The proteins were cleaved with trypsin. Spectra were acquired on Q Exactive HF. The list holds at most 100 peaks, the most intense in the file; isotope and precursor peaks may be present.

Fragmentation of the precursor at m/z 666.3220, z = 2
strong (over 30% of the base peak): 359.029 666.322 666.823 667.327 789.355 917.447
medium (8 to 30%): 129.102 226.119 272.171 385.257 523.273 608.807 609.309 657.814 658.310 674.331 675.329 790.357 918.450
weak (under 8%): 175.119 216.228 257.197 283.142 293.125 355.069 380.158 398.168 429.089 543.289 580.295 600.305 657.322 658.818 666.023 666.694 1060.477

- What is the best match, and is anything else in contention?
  {"DGNKKDC(+57.02)ELPR": "99%"}

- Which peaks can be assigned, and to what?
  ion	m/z
y(1) +R	175.119
y(2) +P	272.171
y(3) +L	385.257
y(5) +C(+57.02)E	674.331
y(6) +D	789.355
y(7) +K	917.447
y(8)++ +K	523.273
y(9)++ +N	580.295
y(10)++ +G	608.807
b(5)	543.289
b(6) +D	658.310
b(9) +C(+57.02)EL	1060.477
y(10)-NH3++	600.305
b(4)-NH3	398.168
p-H2O++	657.322
p-NH3++	657.814
p++	666.322
int KK	257.197
y(10)++ isotope	609.309
p++ isotope	666.823
p++ 2nd isotope	667.327
y(5) isotope	675.329
y(6) isotope	790.357
y(7) isotope	918.450

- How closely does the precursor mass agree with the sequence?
  With a calculated m/z of 666.3223, the error comes to -0.4 ppm.

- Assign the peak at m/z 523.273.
  Assignment for m/z 523.273: y(8)++, i.e. the last 8 residues (KKDCELPR), charge 2+.

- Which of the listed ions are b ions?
  b5, b6 and b9.